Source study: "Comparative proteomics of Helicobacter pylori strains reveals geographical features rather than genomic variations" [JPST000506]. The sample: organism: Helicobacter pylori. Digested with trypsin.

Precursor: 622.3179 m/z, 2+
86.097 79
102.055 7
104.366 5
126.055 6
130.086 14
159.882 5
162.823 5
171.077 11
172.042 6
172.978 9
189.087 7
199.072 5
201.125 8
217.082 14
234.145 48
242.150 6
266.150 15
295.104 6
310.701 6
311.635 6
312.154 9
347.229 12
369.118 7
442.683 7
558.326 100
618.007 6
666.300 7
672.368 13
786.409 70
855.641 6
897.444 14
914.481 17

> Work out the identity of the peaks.
y2+ +SK: 234.145
y3+ +L: 347.229
y5+ +PN: 558.326
y6+ +N: 672.368
y7+ +N: 786.409
b2+ +ES: 217.082
y1-NH3+: 130.086
y8-NH3+: 897.444
b2-H2O+: 199.072
b3-H2O+: 312.154
a1+: 102.055
a2+: 189.087
internal SL: 201.125
internal LQ: 242.150
imm L/I: 86.097

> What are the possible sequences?
#1 ESLQNNPNLSK, probability 0.99